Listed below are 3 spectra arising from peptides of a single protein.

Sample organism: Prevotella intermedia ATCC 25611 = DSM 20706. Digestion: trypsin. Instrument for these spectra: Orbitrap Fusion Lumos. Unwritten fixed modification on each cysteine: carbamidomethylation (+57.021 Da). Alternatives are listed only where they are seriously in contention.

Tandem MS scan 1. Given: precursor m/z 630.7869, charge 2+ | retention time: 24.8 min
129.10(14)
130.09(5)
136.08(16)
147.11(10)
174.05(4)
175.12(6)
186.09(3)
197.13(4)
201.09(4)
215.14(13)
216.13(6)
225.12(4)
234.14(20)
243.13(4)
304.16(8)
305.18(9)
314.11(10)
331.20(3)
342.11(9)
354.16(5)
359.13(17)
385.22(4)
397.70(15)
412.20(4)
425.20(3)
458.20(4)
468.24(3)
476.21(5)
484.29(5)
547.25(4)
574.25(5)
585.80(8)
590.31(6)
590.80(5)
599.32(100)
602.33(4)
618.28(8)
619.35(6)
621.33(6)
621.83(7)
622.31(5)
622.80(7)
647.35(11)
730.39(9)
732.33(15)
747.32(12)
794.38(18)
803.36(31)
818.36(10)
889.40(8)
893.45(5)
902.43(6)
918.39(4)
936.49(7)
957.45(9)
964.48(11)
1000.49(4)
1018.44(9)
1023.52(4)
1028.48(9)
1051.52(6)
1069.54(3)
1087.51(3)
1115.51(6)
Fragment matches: {"175.12": "y1", "215.14": "a2", "225.12": "b2-H2O", "243.13": "b2", "304.16": "y2", "354.16": "b3-H2O", "425.20": "b4-H2O", "458.20": "y4-H2O", "476.21": "y4", "547.25": "y5", "618.28": "y6", "747.32": "y7", "818.36": "y8", "889.40": "y9", "1018.44": "y10"}
Peptide call: EIEAAEAAGDER (99%)
Likely co-fragmented peptide: RVEVYM[Oxidation]YASK, 2+, precursor 631.31. Ions: y1 147.11, y2 234.14, y3 305.18, b3 385.22, y4 468.24, b4 484.29, b5 647.35, b6 794.38, b7 957.45, b8 1028.48, b9 1115.51

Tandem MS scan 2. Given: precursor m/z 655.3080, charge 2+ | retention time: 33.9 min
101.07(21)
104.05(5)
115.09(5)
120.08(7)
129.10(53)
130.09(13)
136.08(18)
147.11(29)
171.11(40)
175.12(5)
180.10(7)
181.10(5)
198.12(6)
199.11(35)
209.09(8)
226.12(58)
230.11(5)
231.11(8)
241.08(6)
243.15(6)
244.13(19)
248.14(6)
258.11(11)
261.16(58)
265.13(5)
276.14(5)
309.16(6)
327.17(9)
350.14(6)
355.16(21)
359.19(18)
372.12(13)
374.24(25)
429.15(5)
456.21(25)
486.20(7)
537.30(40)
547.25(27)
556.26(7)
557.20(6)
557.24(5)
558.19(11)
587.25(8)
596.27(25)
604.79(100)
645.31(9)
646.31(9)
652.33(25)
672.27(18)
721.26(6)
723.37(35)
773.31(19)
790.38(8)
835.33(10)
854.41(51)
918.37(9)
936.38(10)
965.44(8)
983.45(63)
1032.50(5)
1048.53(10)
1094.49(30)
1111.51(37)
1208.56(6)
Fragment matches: {"101.07": "Q immonium", "104.05": "M immonium", "129.10": "y1-H2O", "130.09": "y1-NH3", "136.08": "Y immonium", "147.11": "y1", "171.11": "a2", "181.10": "b2-H2O", "198.12": "internal PQ-CO", "199.11": "b2", "226.12": "internal PQ", "230.11": "internal QE-CO", "243.15": "y2-H2O", "244.13": "y2-NH3", "258.11": "internal QE", "261.16": "y2", "309.16": "b3-H2O", "327.17": "b3", "350.14": "internal ADY", "355.16": "internal PQE", "374.24": "y3", "456.21": "b4", "486.20": "internal PQEM", "537.30": "y4", "547.25": "y9-H2O++", "556.26": "y9++", "557.24": "internal PQEMA", "587.25": "b5", "596.27": "y10-NH3++", "604.79": "y10++", "646.31": "precursor-H2O++", "652.33": "y5", "672.27": "internal PQEMAD", "723.37": "y6", "773.31": "b7", "854.41": "y7", "918.37": "b8-H2O", "936.38": "b8", "965.44": "y8-H2O", "983.45": "y8", "1094.49": "y9-NH3", "1111.51": "y9", "1208.56": "y10"}
Peptide call: TPQEMADYLNK (99%)

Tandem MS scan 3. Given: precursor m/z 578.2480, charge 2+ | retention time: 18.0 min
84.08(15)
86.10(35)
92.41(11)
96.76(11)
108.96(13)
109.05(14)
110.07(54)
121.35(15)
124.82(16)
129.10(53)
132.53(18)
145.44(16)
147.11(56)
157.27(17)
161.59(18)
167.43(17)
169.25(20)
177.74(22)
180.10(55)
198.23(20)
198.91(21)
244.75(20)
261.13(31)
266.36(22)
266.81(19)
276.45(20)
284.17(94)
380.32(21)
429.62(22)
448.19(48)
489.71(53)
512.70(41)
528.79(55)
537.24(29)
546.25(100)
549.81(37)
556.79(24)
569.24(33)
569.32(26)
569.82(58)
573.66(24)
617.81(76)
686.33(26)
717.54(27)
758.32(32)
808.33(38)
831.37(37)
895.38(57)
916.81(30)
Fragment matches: {"84.08": "K-NH3 immonium", "86.10": "L/I immonium", "110.07": "H immonium", "129.10": "y1-H2O", "147.11": "y1", "261.13": "b2", "284.17": "y2", "448.19": "y7++", "512.70": "y8-H2O++", "546.25": "precursor-CH4SO++", "569.24": "precursor-H2O++", "758.32": "y6", "808.33": "b7-CH4SO", "831.37": "y7-CH4SO", "895.38": "y7"}
Peptide call: IM[Oxidation]HDM[Oxidation]PDHK (95%)

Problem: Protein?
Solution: Acetate kinase (ackA, A0A1P8JJ29).

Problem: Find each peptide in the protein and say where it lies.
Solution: IMHDMPDHK (53-61), TPQEMADYLNK (260-270), EIEAAEAAGDER (286-297).

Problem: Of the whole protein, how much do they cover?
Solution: 32 of 401 residues; coverage 8%.